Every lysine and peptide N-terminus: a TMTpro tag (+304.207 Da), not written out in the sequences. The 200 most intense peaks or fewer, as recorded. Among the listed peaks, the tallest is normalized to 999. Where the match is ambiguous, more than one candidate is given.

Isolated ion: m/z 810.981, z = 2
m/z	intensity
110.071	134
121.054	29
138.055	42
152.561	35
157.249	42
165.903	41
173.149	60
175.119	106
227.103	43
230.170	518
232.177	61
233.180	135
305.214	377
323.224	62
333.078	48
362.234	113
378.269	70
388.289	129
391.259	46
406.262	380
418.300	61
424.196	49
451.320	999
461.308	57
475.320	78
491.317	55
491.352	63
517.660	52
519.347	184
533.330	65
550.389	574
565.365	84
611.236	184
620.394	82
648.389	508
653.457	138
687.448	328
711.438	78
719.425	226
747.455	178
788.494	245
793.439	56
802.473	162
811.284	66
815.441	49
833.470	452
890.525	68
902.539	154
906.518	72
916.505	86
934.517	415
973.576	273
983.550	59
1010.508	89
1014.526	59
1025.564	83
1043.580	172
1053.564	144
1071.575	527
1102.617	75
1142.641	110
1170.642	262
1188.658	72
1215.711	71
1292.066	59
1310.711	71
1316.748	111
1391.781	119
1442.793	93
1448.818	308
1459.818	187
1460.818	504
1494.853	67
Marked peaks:
y1: 451.320
y2: 550.389
y3: 687.448
y4: 788.494
y5: 902.539
y6: 973.576
y7: 1102.617
y8: 1215.711
b1: 406.262
b2: 519.347
b3: 648.389
b4: 719.425
b5: 833.470
b6: 934.517
b7: 1071.575
b8: 1170.642
b6-H2O: 916.505
b7-H2O: 1053.564
a1: 378.269
a2: 491.352
a3: 620.394
a6: 906.518
a7: 1043.580
p-NH3++: 802.473
internal-ANTH: 424.196
immonium H: 110.071
intact tag: 305.214
Peptide call: TLEANTHVK (confidence 99%)
PTMs: only the fixed ones | Elemental formula: C59[13C]14H123N15[15N]4O21 | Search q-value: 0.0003 | Protein match: Tropomodulin-3 (Tmod3, Q9JHJ0) | Species: Mus musculus | Observed mass: 1619.947 Da | Order not fixed by the main ion series: none

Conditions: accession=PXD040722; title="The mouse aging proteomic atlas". Biological source: Mus musculus. Sample details: strain: C57BL/6J; genotype: wild type; mixed in run: ages 6, 15, 24 and 30 months. Digestion of the proteins employed trypsin. Measurements were performed with Orbitrap Fusion Lumos as the instrument.